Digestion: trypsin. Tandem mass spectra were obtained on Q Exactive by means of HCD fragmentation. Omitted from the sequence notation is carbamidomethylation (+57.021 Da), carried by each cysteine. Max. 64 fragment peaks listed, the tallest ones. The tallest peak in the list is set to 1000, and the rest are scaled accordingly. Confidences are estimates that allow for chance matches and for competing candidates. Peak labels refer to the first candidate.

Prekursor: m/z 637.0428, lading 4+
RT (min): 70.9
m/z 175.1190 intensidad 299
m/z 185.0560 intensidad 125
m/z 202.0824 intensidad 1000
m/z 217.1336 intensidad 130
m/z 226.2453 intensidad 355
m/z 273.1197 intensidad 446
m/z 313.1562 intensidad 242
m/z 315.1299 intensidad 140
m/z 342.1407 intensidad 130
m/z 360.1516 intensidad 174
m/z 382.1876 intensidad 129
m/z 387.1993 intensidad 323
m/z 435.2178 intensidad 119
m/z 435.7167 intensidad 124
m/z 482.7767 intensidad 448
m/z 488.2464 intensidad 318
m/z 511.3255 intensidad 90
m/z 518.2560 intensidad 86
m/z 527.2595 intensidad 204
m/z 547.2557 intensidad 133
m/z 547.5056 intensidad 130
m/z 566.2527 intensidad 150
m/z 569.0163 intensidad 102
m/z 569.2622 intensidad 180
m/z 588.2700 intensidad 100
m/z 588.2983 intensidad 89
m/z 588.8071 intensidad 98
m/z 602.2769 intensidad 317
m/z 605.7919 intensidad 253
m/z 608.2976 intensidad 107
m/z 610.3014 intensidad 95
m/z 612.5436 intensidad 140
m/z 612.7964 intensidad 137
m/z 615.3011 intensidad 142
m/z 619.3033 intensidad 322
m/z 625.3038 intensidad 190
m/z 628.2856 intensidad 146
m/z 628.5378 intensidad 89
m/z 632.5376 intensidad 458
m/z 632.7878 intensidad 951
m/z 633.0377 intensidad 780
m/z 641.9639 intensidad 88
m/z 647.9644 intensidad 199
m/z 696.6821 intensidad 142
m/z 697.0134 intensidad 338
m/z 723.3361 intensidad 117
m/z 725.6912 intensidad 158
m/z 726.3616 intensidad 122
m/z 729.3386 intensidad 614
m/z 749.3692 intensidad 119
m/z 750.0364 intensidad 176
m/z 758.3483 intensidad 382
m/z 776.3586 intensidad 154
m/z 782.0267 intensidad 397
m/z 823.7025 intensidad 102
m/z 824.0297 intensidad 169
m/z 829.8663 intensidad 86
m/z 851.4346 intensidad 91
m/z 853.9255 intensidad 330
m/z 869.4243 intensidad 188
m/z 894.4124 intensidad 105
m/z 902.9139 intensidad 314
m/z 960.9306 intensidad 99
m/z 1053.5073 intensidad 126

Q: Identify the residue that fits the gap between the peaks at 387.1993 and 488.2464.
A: With a residue mass of 101.0477, threonine (T) matches the gap of 101.0471.

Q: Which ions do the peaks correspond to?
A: 175.1190 is y1 | 387.1993 is y3 | 488.2464 is y4 | 625.3038 is y5 | 313.1562 is y5^2 | 869.4243 is y7 | 435.2178 is y7^2 | 1053.5073 is y9 | 527.2595 is y9^2 | 619.3033 is y11^2 | 902.9139 is y15^2 | 602.2769 is y15^3 | 647.9644 is y16^3 | 729.3386 is y18^3 | 758.3483 is y19^3 | 569.0163 is y19^4 | 782.0267 is y20^3 | 202.0824 is b2 | 273.1197 is b3 | 360.1516 is b4 | 960.9306 is b17^2 | 518.2560 is y9-H2O^2 | 610.3014 is y11-H2O^2 | 853.9255 is y15-H3PO4^2 | 185.0560 is b2-NH3 | 342.1407 is b4-H2O | 605.7919 is b11-H3PO4^2 | 829.8663 is b15-H2O^2 | 612.5436 is parent-H3PO4^4 | 632.5376 is parent-H2O^4 | 632.7878 is parent-NH3^4 | 382.1876 is internal-PFH | 435.7167 is y7^2 13C | 569.2622 is y19^4 13C | 612.7964 is parent-H3PO4^4 13C | 633.0377 is parent-NH3^4 13C

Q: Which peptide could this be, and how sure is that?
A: SNASPFHPFRS[+79.9663]PSPSPFHTPDR
Estimated probability: 90%
Close rivals: SNASPFHPFRSPS[+79.9663]PSPFHTPDR (prob. 5%)